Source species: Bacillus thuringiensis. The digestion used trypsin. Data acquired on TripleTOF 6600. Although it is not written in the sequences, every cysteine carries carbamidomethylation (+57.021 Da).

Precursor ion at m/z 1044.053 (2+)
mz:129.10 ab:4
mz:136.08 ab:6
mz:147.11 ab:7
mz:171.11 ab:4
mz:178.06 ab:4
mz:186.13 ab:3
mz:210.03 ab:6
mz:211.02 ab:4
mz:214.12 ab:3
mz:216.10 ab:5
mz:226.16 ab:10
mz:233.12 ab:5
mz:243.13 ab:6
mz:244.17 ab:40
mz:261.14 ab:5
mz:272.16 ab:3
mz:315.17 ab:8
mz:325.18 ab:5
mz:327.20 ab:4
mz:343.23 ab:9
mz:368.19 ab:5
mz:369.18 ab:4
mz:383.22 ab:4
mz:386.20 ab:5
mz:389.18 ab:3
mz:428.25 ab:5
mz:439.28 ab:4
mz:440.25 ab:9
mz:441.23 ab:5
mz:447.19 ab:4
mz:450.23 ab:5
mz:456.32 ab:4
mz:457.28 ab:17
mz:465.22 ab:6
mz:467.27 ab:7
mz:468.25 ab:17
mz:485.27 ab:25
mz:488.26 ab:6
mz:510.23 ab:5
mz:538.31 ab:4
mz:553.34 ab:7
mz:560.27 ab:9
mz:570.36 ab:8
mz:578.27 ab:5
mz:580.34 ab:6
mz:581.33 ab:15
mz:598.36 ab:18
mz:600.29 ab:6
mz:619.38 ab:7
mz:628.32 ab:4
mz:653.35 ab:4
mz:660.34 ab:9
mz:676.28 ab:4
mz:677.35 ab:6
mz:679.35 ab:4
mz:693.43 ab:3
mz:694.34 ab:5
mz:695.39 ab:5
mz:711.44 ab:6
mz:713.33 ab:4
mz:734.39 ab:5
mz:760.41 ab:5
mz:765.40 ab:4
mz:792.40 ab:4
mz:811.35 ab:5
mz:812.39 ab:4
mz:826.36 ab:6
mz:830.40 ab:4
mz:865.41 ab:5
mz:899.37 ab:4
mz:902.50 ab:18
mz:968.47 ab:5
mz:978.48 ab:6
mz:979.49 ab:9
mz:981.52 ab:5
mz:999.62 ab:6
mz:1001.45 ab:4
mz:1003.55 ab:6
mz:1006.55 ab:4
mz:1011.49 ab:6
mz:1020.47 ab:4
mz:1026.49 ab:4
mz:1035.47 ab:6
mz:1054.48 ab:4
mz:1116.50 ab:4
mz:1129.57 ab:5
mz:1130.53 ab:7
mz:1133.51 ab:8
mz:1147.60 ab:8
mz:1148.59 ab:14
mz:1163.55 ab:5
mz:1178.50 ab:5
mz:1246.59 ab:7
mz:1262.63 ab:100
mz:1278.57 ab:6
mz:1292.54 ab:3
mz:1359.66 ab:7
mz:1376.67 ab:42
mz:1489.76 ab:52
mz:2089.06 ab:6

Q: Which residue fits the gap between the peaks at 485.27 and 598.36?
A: They sit 113.09 apart, and that matches leucine or isoleucine (L/I) (residue mass 113.08).

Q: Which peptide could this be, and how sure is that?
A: GLTNVILNDGSTPADYLVPK
Est. probability: 99%

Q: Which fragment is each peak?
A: y12 = 1262.63 | y14 = 1489.76 | y13 = 1376.67 | y2 = 244.17 | b5 = 485.27 | b6 = 598.36 | y8 = 902.50 | b5-NH3 = 468.25 | b6-NH3 = 581.33 | y2-H2O = 226.16 | y3 = 343.23 | int(PADYL) = 560.27 | y11 = 1147.60 | a6 = 570.36 | y5 = 619.38 | b5-H2O = 467.27 | y13-NH3 = 1359.66 | y1 = 147.11 | Imm-Y = 136.08 | b6-H2O = 580.34 | b7 = 711.44 | y9 = 1003.55 | int(TN) = 216.10 | int(LTNV) = 428.25 | b4 = 386.20 | b4-H2O = 368.19 | y4 = 456.32 | b2 = 171.11 | int(PADY) = 447.19 | int(NVI) = 327.20 | y19-H2O++ = 1006.55 | b3 = 272.16 | b7-H2O = 693.43 | int(NV-CO) = 186.13 | int(NV) = 214.12